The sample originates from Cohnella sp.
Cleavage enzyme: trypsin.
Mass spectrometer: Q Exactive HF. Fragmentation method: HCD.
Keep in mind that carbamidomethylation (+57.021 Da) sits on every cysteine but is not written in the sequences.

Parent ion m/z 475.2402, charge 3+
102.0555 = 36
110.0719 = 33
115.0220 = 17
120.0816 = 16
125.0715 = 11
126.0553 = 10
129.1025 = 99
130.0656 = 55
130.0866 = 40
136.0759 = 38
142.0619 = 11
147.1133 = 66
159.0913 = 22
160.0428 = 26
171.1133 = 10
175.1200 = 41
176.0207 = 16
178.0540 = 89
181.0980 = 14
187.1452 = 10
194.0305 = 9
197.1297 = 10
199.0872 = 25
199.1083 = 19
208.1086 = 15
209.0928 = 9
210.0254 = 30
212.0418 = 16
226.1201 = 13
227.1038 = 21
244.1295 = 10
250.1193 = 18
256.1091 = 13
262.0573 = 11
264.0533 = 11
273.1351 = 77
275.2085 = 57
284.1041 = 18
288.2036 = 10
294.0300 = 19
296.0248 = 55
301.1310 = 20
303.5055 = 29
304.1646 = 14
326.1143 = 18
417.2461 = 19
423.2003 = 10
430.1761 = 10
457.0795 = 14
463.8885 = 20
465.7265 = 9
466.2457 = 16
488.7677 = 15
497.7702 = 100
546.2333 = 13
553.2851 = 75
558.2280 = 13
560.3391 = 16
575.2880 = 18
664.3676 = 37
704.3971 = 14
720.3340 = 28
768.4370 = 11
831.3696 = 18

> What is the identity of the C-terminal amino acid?
Residue: lysine (K).

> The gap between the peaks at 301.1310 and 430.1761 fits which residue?
Observed 129.0451, residue mass 129.0426, matched to glutamate (E).

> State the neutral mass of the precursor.
The neutral mass is 1422.699 Da, from (m/z − 1.00728) × 3.

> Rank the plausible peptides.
{"NWEPEAHGIDKK": 0.99}

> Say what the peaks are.
497.77 = y9++ | 129.10 = y1-H2O | 273.14 = a2 | 553.29 = y10-H2O++ | 147.11 = y1 | 275.21 = y2 | 130.09 = y1-NH3 | 102.06 = Imm-E | 110.07 = Imm-H | 159.09 = Imm-W | 301.13 = b2 | 284.10 = b2-NH3 | 560.34 = y5 | 488.77 = y9-H2O++ | 768.44 = y7 | 423.20 = int HGID | 430.18 = b3

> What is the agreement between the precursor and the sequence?
Calc. m/z 475.2370, error +6.7 ppm.

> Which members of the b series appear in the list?
b2 and b3.

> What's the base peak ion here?
For m/z 497.7702, the assignment is y9++: the last 9 residues (PEAHGIDKK), charge 2+.